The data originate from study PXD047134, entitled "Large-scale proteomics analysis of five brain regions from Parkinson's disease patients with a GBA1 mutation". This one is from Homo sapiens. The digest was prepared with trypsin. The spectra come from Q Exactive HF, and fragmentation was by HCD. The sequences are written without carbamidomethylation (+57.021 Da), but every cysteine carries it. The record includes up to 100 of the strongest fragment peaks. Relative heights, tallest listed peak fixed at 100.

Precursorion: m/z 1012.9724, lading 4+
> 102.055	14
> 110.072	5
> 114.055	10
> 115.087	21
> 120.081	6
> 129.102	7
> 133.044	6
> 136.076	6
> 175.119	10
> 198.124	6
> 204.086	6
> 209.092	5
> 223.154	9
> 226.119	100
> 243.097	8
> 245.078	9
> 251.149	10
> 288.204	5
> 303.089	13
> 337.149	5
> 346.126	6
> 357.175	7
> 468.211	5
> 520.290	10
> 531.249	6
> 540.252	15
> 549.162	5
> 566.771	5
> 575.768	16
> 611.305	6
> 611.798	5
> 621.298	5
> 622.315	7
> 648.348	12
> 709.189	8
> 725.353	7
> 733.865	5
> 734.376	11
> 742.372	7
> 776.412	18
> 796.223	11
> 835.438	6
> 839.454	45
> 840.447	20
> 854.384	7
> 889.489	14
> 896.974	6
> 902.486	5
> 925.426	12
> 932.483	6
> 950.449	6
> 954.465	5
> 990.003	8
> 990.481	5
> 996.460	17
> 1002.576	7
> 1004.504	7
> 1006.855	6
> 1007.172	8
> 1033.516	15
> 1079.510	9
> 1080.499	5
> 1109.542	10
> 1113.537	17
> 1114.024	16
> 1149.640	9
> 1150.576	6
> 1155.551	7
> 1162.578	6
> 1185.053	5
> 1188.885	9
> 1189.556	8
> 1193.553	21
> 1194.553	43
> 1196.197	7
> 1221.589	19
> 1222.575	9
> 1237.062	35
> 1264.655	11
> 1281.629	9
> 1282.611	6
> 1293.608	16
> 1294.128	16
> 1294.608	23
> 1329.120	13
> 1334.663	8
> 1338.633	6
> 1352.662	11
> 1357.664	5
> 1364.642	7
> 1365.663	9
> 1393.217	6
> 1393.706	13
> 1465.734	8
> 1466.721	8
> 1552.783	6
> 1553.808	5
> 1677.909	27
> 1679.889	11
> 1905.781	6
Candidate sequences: {"(ac)-AEPQPPSGGLTDEAALSCCSDADPSTKDFLLQQTMLR": "99%"}
Molecular formula: C169H270N46O63S3
Calculated monoisotopic mass: 4047.8500 Da
Explained intensity: 37%
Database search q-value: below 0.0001
From protein: Lactoylglutathione lyase (GLO1, Q04760)
Residues: 2-38
Organism: Homo sapiens
Precursor neutral mass: 4047.860 Da
Marked peaks: 175.119 is y1 +R; 288.204 is y2 +L; 520.290 is y4 +TM; 648.348 is y5 +Q; 776.412 is y6 +Q; 889.489 is y7 +L; 1002.576 is y8 +L; 1149.640 is y9 +F; 1264.655 is y10 +D; 1677.909 is y14; 839.454 is y14²⁺; 896.974 is y15²⁺ +D; 932.483 is y16²⁺ +A; 990.003 is y17²⁺ +D; 1033.516 is y18²⁺ +S; 1113.537 is y19²⁺ +C; 1193.553 is y20²⁺ +C; 1237.062 is y21²⁺ +S; 1293.608 is y22²⁺ +L; 1329.120 is y23²⁺ +A; 1364.642 is y24²⁺ +A; 1194.553 is y33³⁺; 114.055 is b1 +(ac)-A; 243.097 is b2 +E; 468.211 is b4 +PQ; 1185.053 is y20-NH3²⁺; 346.126 is TDE internal; 102.055 is imm. E; 120.081 is imm. F; 133.044 is imm. C(cam)